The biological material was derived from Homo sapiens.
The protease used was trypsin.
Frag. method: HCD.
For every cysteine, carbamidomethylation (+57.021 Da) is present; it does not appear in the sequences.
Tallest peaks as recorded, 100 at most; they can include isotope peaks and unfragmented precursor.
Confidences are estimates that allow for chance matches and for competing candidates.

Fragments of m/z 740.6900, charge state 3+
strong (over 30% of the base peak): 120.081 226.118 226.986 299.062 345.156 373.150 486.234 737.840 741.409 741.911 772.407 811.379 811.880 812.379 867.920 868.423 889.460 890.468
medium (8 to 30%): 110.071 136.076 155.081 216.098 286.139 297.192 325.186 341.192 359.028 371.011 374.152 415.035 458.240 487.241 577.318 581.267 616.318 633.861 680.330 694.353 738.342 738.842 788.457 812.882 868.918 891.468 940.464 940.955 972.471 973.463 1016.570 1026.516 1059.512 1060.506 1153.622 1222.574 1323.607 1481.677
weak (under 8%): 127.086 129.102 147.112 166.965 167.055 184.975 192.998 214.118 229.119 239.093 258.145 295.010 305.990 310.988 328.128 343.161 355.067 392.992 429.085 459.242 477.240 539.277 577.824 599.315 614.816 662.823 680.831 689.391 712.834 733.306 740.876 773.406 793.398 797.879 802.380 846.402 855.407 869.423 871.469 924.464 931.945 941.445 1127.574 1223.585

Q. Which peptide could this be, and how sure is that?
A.
1) [-17.0265]-QNFLLFDMTTHPVTNTTEK [firm, 99%]

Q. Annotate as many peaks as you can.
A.
110.07  H immonium
120.08  F immonium
129.10  y1-H2O
147.11  y1
216.10  int TN
258.15  y2-H2O
345.16  a3
373.15  b3
374.15  b3 isotope
458.24  a4
459.24  a4 isotope
486.23  b4
487.24  b4 isotope
599.32  b5
614.82  y11 2+
680.33  y12 2+
680.83  y12 2+ isotope
737.84  y13 2+
738.34  y13 2+ isotope
738.84  y13 2+ 2nd isotope
802.38  y14-H2O 2+
811.38  y14 2+
811.88  y14 2+ isotope
812.38  y14 2+ 2nd isotope
812.88  y14 2+ 3rd isotope
867.92  y15 2+
868.42  y15 2+ isotope
868.92  y15 2+ 2nd isotope
869.42  y15 2+ 3rd isotope
889.46  y8
890.47  y8 isotope
891.47  y8 2nd isotope
924.46  y16 2+
1026.52  y9
1127.57  y10